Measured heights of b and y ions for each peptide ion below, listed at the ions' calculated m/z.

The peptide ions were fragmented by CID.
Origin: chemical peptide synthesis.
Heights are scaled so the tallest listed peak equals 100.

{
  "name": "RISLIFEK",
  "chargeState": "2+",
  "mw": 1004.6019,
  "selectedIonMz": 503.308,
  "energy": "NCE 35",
  "peak_list": [[147.113, 8, "y1+"], [270.192, 3, "b2+"], [276.155, 13, "y2+"], [292.200, 1, "b5++"], [325.200, 2, "y5++"], [357.224, 10, "b3+"], [423.224, 28, "y3+"], [425.258, 18, "y7++"], [430.255, 11, "b7++"], [470.309, 27, "b4+"], [536.308, 10, "y4+"], [583.393, 68, "b5+"], [649.392, 6, "y5+"], [730.461, 63, "b6+"], [736.424, 4, "y6+"], [849.508, 7, "y7+"], [859.504, 100, "b7+"]]
}

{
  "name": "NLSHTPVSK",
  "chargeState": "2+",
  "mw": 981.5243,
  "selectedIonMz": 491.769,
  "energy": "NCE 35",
  "peak_list": [[147.113, 2, "y1+"], [228.134, 25, "b2+"], [234.145, 9, "y2+"], [266.160, 1, "y5++"], [277.140, 1, "b5++"], [315.166, 6, "b3+"], [333.213, 1, "y3+"], [334.690, 7, "y6++"], [375.201, 1, "b7++"], [378.206, 43, "y7++"], [430.266, 35, "y4+"], [434.748, 20, "y8++"], [452.225, 9, "b4+"], [531.314, 25, "y5+"], [553.273, 14, "b5+"], [650.326, 9, "b6+"], [668.373, 40, "y6+"], [749.394, 14, "b7+"], [755.405, 100, "y7+"], [836.426, 7, "b8+"], [868.489, 1, "y8+"]]
}

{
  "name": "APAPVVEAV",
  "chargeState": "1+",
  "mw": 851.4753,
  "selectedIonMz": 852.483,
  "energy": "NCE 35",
  "peak_list": [[240.134, 1, "b3+"], [318.166, 1, "y3+"], [337.187, 6, "b4+"], [417.234, 4, "y4+"], [436.255, 23, "b5+"], [516.303, 1, "y5+"], [535.324, 45, "b6+"], [613.356, 100, "y6+"], [664.366, 77, "b7+"], [684.393, 14, "y7+"], [735.404, 92, "b8+"], [781.445, 4, "y8+"]]
}

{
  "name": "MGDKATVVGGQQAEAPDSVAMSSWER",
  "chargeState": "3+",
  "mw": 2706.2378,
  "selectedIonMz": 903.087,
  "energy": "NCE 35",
  "peak_list": [[252.118, 1, "b5++"], [289.140, 1, "y4++"], [304.096, 2, "b3+"], [304.162, 2, "y2+"], [352.176, 1, "b7++"], [398.176, 1, "y6++"], [430.221, 1, "b9++"], [432.191, 2, "b4+"], [483.229, 1, "y8++"], [490.241, 7, "y3+"], [503.228, 3, "b5+"], [522.761, 1, "b11++"], [577.273, 12, "y4+"], [584.259, 2, "y10++"], [586.790, 6, "b12++"], [604.276, 5, "b6+"], [622.309, 7, "b13++"], [632.785, 37, "y11++"], [664.305, 33, "y5+"], [668.304, 17, "y12++"], [686.830, 8, "b14++"], [703.344, 21, "b7+"], [722.348, 24, "b15++"], [768.343, 4, "y14++"], [795.345, 22, "y6+"], [802.413, 31, "b8+"], [828.388, 10, "b17++"], [832.373, 9, "y15++"], [859.434, 10, "b9+"], [866.383, 49, "y7+"], [871.904, 15, "b18++"], [896.402, 1, "y16++"], [916.456, 4, "b10+"], [921.439, 7, "b19++"], [924.913, 2, "y17++"], [953.423, 20, "y18++"], [956.957, 7, "b20++"], [965.451, 8, "y8+"], [1002.958, 11, "y19++"], [1022.477, 11, "b21++"], [1044.514, 9, "b11+"], [1052.483, 14, "y9+"], [1052.492, 14, "y20++"], [1065.993, 4, "b22++"], [1109.509, 6, "b23++"], [1138.534, 3, "y22++"], [1167.510, 6, "y10+"], [1172.573, 7, "b12+"], [1202.549, 3, "b24++"], [1202.582, 3, "y23++"], [1243.610, 5, "b13+"], [1264.563, 100, "y11+"], [1288.606, 3, "y25++"], [1335.600, 25, "y12+"], [1372.653, 7, "b14+"], [1443.690, 20, "b15+"], [1464.642, 9, "y13+"], [1535.679, 6, "y14+"], [1540.742, 1, "b16+"], [1655.769, 1, "b17+"], [1663.738, 1, "y15+"], [1848.818, 1, "y17+"]]
}

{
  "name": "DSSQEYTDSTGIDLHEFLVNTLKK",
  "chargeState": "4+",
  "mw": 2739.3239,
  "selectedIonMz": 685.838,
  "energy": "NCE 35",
  "peak_list": [[203.066, 3, "b2+"], [234.822, 1, "y6+++"], [245.173, 1, "y4++"], [275.208, 1, "y2+"], [290.098, 1, "b3+"], [302.195, 1, "y5++"], [351.729, 1, "y6++"], [364.553, 1, "y9+++"], [388.292, 1, "y3+"], [408.271, 1, "y7++"], [410.240, 1, "y10+++"], [418.157, 3, "b4+"], [447.934, 2, "y11+++"], [481.805, 1, "y8++"], [486.277, 3, "y12+++"], [489.340, 2, "y4+"], [542.979, 9, "y14+++"], [546.327, 2, "y9++"], [547.199, 12, "b5+"], [576.661, 6, "y15+++"], [603.382, 2, "y5+"], [605.672, 12, "y16+++"], [614.856, 7, "y10++"], [644.014, 19, "y17+++"], [671.398, 13, "y11++"], [677.697, 97, "y18+++"], [702.451, 1, "y6+"], [710.263, 7, "b6+"], [728.912, 16, "y12++"], [732.051, 1, "y19+++"], [775.065, 44, "y20+++"], [785.454, 15, "y13++"], [811.310, 4, "b7+"], [813.964, 66, "y14++"], [846.762, 100, "y22+++"], [864.488, 22, "y15++"], [865.413, 11, "b23+++"], [889.871, 4, "b16++"], [908.004, 13, "y16++"], [926.337, 4, "b8+"], [962.603, 1, "y8+"], [963.405, 2, "b17++"], [965.518, 22, "y17++"], [1013.369, 5, "b9+"], [1016.042, 10, "y18++"], [1069.482, 1, "b19++"], [1091.646, 1, "y9+"], [1097.573, 8, "y19++"], [1114.417, 1, "b10+"], [1126.503, 1, "b20++"], [1162.094, 6, "y20++"], [1171.439, 1, "b11+"], [1226.124, 1, "y21++"], [1228.705, 1, "y10+"], [1233.569, 1, "b22++"], [1341.789, 1, "y11+"], [1399.550, 1, "b13+"]]
}

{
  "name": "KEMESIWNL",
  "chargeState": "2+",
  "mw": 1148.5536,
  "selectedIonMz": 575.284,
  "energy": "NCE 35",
  "peak_list": [[246.145, 22, "y2+"], [258.145, 1, "b2+"], [303.134, 1, "b5++"], [389.185, 8, "b3+"], [432.224, 43, "y3+"], [452.715, 16, "b7++"], [509.737, 100, "b8++"], [518.228, 43, "b4+"], [545.308, 8, "y4+"], [605.260, 7, "b5+"], [632.340, 11, "y5+"], [718.344, 66, "b6+"], [761.383, 5, "y6+"], [892.423, 4, "y7+"], [904.423, 50, "b7+"], [1018.466, 18, "b8+"], [1021.466, 1, "y8+"]]
}

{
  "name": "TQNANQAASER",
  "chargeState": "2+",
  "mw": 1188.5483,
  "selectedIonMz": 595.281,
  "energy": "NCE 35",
  "peak_list": [[230.114, 20, "b2+"], [304.162, 3, "y2+"], [388.188, 5, "y7++"], [391.194, 51, "y3+"], [415.194, 12, "b4+"], [462.231, 31, "y4+"], [529.237, 8, "b5+"], [533.268, 29, "y5+"], [544.758, 9, "y10++"], [657.295, 5, "b6+"], [661.326, 13, "y6+"], [728.332, 7, "b7+"], [775.369, 27, "y7+"], [799.369, 10, "b8+"], [846.406, 7, "y8+"], [886.401, 8, "b9+"], [960.449, 100, "y9+"], [1015.444, 3, "b10+"]]
}

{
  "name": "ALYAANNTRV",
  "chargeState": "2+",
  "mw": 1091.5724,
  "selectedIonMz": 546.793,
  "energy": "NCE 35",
  "peak_list": [[185.128, 7, "b2+"], [274.187, 8, "y2+"], [302.164, 1, "y5++"], [337.683, 1, "y6++"], [348.192, 23, "b3+"], [373.201, 1, "y7++"], [375.235, 12, "y3+"], [419.229, 20, "b4+"], [454.733, 100, "y8++"], [488.254, 62, "b9++"], [489.278, 32, "y4+"], [490.266, 33, "b5+"], [511.275, 7, "y9++"], [603.321, 46, "y5+"], [604.309, 21, "b6+"], [674.358, 49, "y6+"], [718.352, 4, "b7+"], [745.395, 41, "y7+"], [819.400, 3, "b8+"], [908.458, 23, "y8+"], [975.501, 2, "b9+"]]
}

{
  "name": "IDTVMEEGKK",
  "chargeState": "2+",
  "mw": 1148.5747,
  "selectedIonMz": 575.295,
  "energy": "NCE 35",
  "peak_list": [[229.118, 11, "b2+"], [275.208, 1, "y2+"], [330.166, 13, "b3+"], [332.229, 5, "y3+"], [361.181, 1, "y6++"], [429.234, 5, "b4+"], [461.239, 100, "y8++"], [461.272, 100, "y4+"], [502.242, 1, "b9++"], [518.753, 38, "y9++"], [560.275, 3, "b5+"], [590.314, 14, "y5+"], [689.317, 3, "b6+"], [721.355, 71, "y6+"], [818.360, 3, "b7+"], [820.423, 23, "y7+"], [875.382, 2, "b8+"], [921.471, 36, "y8+"], [1003.477, 8, "b9+"], [1036.498, 10, "y9+"]]
}

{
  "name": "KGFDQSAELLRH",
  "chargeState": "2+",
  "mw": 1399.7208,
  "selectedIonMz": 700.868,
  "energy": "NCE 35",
  "peak_list": [[312.178, 12, "y2+"], [332.158, 1, "b6++"], [333.192, 6, "b3+"], [369.716, 1, "y6++"], [413.233, 1, "y7++"], [425.262, 12, "y3+"], [432.198, 2, "b8++"], [448.219, 69, "b4+"], [477.262, 4, "y8++"], [488.740, 1, "b9++"], [534.775, 4, "y9++"], [538.346, 33, "y4+"], [545.282, 1, "b10++"], [576.278, 4, "b5+"], [608.309, 11, "y10++"], [623.333, 70, "b11++"], [636.820, 47, "y11++"], [663.310, 5, "b6+"], [667.389, 20, "y5+"], [734.347, 6, "b7+"], [738.426, 25, "y6+"], [825.458, 46, "y7+"], [863.389, 21, "b8+"], [953.516, 100, "y8+"], [976.473, 12, "b9+"], [1068.543, 20, "y9+"], [1089.557, 20, "b10+"], [1215.612, 7, "y10+"], [1245.659, 26, "b11+"], [1272.633, 23, "y11+"]]
}

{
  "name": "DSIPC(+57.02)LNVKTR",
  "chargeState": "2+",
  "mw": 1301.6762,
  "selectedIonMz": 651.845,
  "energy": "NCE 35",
  "peak_list": [[203.066, 1, "b2+"], [276.167, 1, "y2+"], [309.190, 1, "y5++"], [316.150, 1, "b3+"], [365.732, 1, "y6++"], [404.262, 2, "y3+"], [413.203, 1, "b4+"], [445.747, 2, "y7++"], [494.274, 100, "y8++"], [503.330, 2, "y4+"], [514.266, 1, "b9++"], [550.816, 5, "y9++"], [573.234, 1, "b5+"], [594.332, 10, "y10++"], [617.373, 4, "y5+"], [686.318, 1, "b6+"], [730.457, 4, "y6+"], [800.361, 1, "b7+"], [890.488, 3, "y7+"], [899.429, 1, "b8+"], [987.540, 40, "y8+"], [1027.524, 1, "b9+"], [1100.625, 1, "y9+"], [1128.572, 1, "b10+"], [1187.656, 1, "y10+"]]
}

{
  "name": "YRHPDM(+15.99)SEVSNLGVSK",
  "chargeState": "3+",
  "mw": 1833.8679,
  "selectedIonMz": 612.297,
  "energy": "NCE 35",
  "peak_list": [[229.119, 4, "b3++"], [234.145, 6, "y2+"], [252.163, 1, "y5++"], [309.184, 3, "y6++"], [320.172, 11, "b2+"], [333.213, 4, "y3+"], [335.159, 15, "b5++"], [352.701, 2, "y7++"], [390.235, 7, "y4+"], [402.235, 6, "y8++"], [408.677, 12, "b6++"], [452.193, 10, "b7++"], [457.231, 24, "b3+"], [503.319, 16, "y5+"], [510.272, 5, "y10++"], [516.714, 62, "b8++"], [554.283, 3, "b4+"], [566.248, 40, "b9++"], [617.362, 3, "y6+"], [641.303, 3, "y12++"], [666.786, 9, "b11++"], [669.310, 15, "b5+"], [689.830, 39, "y13++"], [704.394, 51, "y7+"], [723.328, 14, "b12++"], [751.838, 9, "b13++"], [758.359, 16, "y14++"], [801.372, 100, "b14++"], [803.462, 43, "y8+"], [816.346, 7, "b6+"], [836.410, 7, "y15++"], [844.888, 9, "b15++"], [903.378, 2, "b7+"], [932.505, 6, "y9+"], [1019.537, 8, "y10+"], [1032.420, 5, "b8+"], [1131.489, 1, "b9+"], [1166.572, 3, "y11+"], [1218.521, 1, "b10+"], [1281.599, 1, "y12+"], [1332.564, 1, "b11+"], [1378.652, 1, "y13+"], [1445.648, 1, "b12+"]]
}

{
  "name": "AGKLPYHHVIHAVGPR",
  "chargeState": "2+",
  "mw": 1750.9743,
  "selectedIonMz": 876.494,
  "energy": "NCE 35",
  "peak_list": [[257.161, 1, "b3+"], [272.172, 1, "y2+"], [329.193, 5, "y3+"], [370.245, 12, "b4+"], [424.759, 1, "y8++"], [428.262, 4, "y4+"], [467.298, 1, "b5+"], [493.288, 4, "y9++"], [499.299, 10, "y5+"], [502.277, 1, "b9++"], [561.818, 12, "y10++"], [627.349, 1, "b11++"], [630.361, 5, "b6+"], [636.358, 22, "y6+"], [643.349, 3, "y11++"], [662.867, 1, "b12++"], [691.876, 100, "y12++"], [712.401, 2, "b13++"], [740.912, 2, "b14++"], [748.418, 34, "y13++"], [749.442, 37, "y7+"], [767.420, 22, "b7+"], [789.439, 1, "b15++"], [812.465, 10, "y14++"], [840.976, 4, "y15++"], [848.510, 33, "y8+"], [904.479, 7, "b8+"], [985.569, 61, "y9+"], [1003.547, 13, "b9+"], [1116.631, 12, "b10+"], [1122.628, 25, "y10+"], [1253.690, 6, "b11+"], [1285.691, 6, "y11+"], [1324.727, 4, "b12+"], [1382.744, 57, "y12+"], [1423.796, 9, "b13+"], [1480.817, 1, "b14+"], [1495.828, 2, "y13+"], [1577.870, 1, "b15+"], [1623.923, 1, "y14+"]]
}

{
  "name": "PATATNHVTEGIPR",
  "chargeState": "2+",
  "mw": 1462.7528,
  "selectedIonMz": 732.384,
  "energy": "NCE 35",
  "peak_list": [[270.145, 6, "b3+"], [272.172, 35, "y2+"], [341.182, 6, "b4+"], [347.169, 1, "b7++"], [385.256, 4, "y3+"], [386.222, 1, "y7++"], [442.230, 56, "b5+"], [442.277, 56, "y4+"], [447.227, 1, "b9++"], [454.751, 4, "y8++"], [511.749, 7, "b10++"], [511.773, 7, "y9++"], [540.259, 2, "b11++"], [556.273, 7, "b6+"], [562.296, 6, "y10++"], [571.320, 15, "y5+"], [597.815, 24, "y11++"], [645.328, 2, "b13++"], [648.339, 100, "y12++"], [672.367, 76, "y6+"], [683.857, 30, "y13++"], [693.331, 29, "b7+"], [771.436, 56, "y7+"], [792.400, 34, "b8+"], [893.448, 9, "b9+"], [908.495, 65, "y8+"], [1022.490, 77, "b10+"], [1022.538, 77, "y9+"], [1079.512, 9, "b11+"], [1123.585, 45, "y10+"], [1192.596, 57, "b12+"], [1194.623, 16, "y11+"], [1289.648, 4, "b13+"], [1295.670, 8, "y12+"], [1366.707, 2, "y13+"]]
}